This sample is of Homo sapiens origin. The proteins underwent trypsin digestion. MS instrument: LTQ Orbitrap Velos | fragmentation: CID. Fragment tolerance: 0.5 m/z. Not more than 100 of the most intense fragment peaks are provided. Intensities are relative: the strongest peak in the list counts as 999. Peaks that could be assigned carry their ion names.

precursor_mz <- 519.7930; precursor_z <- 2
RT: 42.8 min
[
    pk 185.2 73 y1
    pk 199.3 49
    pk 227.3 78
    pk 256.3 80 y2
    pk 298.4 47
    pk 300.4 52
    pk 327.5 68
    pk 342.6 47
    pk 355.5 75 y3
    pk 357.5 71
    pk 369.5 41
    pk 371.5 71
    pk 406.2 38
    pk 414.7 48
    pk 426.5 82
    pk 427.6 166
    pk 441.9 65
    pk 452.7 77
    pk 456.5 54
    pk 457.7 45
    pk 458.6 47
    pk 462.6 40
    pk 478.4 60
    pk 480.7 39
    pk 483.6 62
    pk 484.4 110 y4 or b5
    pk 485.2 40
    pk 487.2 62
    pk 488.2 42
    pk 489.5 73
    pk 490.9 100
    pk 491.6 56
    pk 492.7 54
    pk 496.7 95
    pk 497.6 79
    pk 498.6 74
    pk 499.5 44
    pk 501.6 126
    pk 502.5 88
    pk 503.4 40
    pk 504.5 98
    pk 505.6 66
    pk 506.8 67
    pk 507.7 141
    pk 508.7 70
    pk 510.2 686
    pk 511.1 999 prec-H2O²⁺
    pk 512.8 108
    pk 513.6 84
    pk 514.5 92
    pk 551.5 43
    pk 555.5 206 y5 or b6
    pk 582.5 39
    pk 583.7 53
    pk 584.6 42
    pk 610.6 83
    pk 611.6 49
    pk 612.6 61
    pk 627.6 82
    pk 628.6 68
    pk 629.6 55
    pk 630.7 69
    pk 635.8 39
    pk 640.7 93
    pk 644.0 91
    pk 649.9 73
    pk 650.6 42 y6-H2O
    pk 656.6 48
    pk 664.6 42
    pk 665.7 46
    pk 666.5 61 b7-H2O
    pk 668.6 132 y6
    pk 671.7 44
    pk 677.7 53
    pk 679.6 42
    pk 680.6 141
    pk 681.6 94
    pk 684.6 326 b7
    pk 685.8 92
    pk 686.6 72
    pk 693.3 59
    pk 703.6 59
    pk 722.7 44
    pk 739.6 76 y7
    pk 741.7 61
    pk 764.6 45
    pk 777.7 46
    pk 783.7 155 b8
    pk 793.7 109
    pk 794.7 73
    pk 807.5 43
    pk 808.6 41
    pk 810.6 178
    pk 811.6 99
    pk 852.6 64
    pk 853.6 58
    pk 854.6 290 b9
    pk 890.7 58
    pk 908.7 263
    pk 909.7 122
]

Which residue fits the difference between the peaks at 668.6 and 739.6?
Observed 71.0, residue mass 71.0, matched to alanine (A).

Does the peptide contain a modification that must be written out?
Yes. On the peptide: a heavy SILAC label on R10.

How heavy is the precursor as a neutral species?
1037.571 Da, obtained as 2 × (m/z − 1.00728).

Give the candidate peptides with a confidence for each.
GELALAEVAR[Label:13C(6)15N(4)] (confidence 99%)